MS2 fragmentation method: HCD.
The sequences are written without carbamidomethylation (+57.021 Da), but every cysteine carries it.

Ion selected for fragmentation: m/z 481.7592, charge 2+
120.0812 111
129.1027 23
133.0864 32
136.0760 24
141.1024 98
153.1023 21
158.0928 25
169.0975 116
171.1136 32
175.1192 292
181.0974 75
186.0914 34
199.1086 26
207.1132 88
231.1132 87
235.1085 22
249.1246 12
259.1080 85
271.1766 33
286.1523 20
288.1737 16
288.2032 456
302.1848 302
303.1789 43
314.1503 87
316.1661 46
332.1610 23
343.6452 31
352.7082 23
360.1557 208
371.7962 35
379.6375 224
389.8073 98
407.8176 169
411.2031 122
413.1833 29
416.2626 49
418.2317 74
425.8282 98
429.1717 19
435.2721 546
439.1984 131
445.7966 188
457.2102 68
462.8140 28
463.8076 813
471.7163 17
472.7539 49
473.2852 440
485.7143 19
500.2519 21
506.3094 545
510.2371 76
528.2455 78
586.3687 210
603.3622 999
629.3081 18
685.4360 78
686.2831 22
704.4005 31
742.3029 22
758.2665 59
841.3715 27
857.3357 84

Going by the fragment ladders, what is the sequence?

The precursor has m/z 481.7592 and charge 2+, which gives a neutral mass of 961.504 Da.

y-ion ladder, read starting at the C-terminus, from H2O plus a proton (19.018):
y1 175.1192: +156.1014 = R
y2 288.2032: +113.0840 = L/I
y3 435.2721: +147.0689 = F
y4 506.3094: +71.0373 = A
y5 603.3622: +97.0528 = P
End of the y ladder to MH+: 359.15 = a gap, left open

b fragments, read from the N-terminus, starting with one proton (1.007):
b2 259.1080: +258.1007 = tentatively E + E
b3 360.1557: +101.0477 = T
b4 457.2102: +97.0545 = P
b5 528.2455: +71.0353 = A
Difference between MH+ less water and the last b ion: 416.26 = a gap, left open

Combined: [258.1007 Da]TPAFLR. These steps give only the mass of each gap. Leu and Ile weigh the same, so both are written L.

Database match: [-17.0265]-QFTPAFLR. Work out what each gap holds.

[-17.0265]-QF accounts for the 258.1007 gap (calc. 258.100).
Whole peptide: calculated 961.502 Da, measured 961.504.

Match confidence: firm
Interpreted peaks: y5 at 603.36; y3 at 435.27; y4 at 506.31; y2 at 288.20; y5++ at 302.18; y1 at 175.12; b3 at 360.16; b4-H2O at 439.20; int(PA) at 169.10; immonium F at 120.08; int(PA-CO) at 141.10; a2 at 231.11; b2 at 259.11; b5 at 528.25; b5-H2O at 510.24; int(TP-H2O) at 181.10; b4 at 457.21; precursor-H2O++ at 472.75; int(PAF) at 316.17; y2-NH3 at 271.18; int(TP-CO) at 171.11; int(TP) at 199.11; y1-NH3 at 158.09; a3 at 332.16; y6++ at 352.71; a5 at 500.25; int(FT) at 249.12